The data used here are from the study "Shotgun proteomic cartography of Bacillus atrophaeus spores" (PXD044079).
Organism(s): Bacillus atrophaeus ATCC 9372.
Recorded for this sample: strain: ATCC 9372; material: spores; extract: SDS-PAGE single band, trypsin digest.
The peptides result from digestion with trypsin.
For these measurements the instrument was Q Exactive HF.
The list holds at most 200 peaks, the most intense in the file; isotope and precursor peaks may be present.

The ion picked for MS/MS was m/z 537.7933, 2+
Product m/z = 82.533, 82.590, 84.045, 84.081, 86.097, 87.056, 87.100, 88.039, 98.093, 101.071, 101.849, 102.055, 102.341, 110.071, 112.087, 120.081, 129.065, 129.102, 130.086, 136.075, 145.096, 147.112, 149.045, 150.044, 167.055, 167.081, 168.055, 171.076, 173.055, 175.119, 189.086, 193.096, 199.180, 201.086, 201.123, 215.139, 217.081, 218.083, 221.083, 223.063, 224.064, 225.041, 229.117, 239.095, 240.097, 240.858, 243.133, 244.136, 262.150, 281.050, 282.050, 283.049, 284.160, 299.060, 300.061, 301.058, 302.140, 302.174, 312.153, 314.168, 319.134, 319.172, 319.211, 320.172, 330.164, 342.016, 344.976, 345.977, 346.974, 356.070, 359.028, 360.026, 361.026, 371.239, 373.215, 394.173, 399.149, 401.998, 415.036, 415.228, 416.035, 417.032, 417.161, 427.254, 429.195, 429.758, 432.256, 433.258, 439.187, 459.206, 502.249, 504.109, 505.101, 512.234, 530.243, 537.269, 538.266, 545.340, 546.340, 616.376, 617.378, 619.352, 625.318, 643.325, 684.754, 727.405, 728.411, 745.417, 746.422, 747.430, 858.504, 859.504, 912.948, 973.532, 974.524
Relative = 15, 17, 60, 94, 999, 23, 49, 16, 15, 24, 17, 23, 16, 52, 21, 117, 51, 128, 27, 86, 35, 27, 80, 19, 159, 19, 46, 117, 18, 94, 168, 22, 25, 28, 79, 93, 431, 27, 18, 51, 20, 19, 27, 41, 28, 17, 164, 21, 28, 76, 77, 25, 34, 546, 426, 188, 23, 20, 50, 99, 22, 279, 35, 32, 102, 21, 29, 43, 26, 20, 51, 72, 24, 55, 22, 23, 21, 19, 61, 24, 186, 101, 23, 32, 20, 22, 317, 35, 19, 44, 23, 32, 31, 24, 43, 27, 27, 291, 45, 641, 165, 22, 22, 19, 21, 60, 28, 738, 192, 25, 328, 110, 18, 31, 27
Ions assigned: 175.119 y1 +R, 262.150 y2 +S, 319.172 y3 +G, 432.256 y4 +L, 545.340 y5 +L, 616.376 y6 +A, 745.417 y7 +E, 373.215 y7^2, 858.504 y8 +I, 429.758 y8^2, 973.532 y9 +D, 217.081 b2 +TD, 330.164 b3 +I, 459.206 b4 +E, 530.243 b5 +A, 643.325 b6 +L, 415.228 y4-17, 727.405 y7-18, 312.153 b3-18, 512.234 b5-18, 625.318 b6-18, 189.086 a2, 302.174 a3, 502.249 a5, 201.086 int EA, 201.123 int DI-28, 215.139 int IE-28, 229.117 int DI, 243.133 int IE, 314.168 int IEA, 427.254 int IEAL, 429.195 int DIEA, 84.045 immonium E-18, 86.097 immonium L/I, 88.039 immonium D, 102.055 immonium E, 112.087 immonium R-17, 87.100 immonium L/I isotope, 218.083 b2 isotope, 244.136 int IE isotope, 320.172 y3 isotope, 433.258 y4 isotope, 546.340 y5 isotope, 617.378 y6 isotope, 728.411 y7-18 isotope, 746.422 y7 isotope, 747.430 y7 2nd isotope, 859.504 y8 isotope
Ranked matches: {"TDIEALLGSR": "99%"}
Mods: none
Calculated monoisotopic mass: 1073.5717 Da
Backbone bonds with an ion: 9 of 9
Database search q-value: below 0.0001
Protein's organism: Bacillus atrophaeus
Measured neutral mass: 1073.572 Da